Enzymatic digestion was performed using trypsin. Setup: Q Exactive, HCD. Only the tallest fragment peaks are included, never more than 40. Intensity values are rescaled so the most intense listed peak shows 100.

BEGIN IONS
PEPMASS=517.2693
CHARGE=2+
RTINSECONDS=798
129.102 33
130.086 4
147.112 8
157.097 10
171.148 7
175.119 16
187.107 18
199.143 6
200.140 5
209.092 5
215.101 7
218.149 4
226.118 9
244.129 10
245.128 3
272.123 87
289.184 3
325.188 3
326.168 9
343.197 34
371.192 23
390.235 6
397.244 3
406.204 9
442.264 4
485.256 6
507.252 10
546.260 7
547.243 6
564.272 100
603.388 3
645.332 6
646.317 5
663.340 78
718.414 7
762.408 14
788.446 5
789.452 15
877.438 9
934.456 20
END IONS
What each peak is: 175.12: y1; 406.20: y4; 507.25: y5; 564.27: y6; 663.34: y7; 762.41: y8; 877.44: y9; 934.46: y10; 157.10: b2; 272.12: b3; 371.19: b4; 546.26: y6-18; 547.24: y6-17; 645.33: y7-18; 646.32: y7-17; 129.10: a2; 244.13: a3; 343.20: a4; 171.15: int(VV-28); 187.11: int(DV-28); 199.14: int(VV); 215.10: int(DV)
Possible identities:
1. VGDVVGTGSSR (very strong, 99%)
PTMs: none | Calculated mass: 1032.5200 Da | Precursor mass error: +3.9 ppm | Bond coverage: 8 of 10 | Precursor neutral mass: 1032.524 Da | Cleavage: one end was not made by the enzyme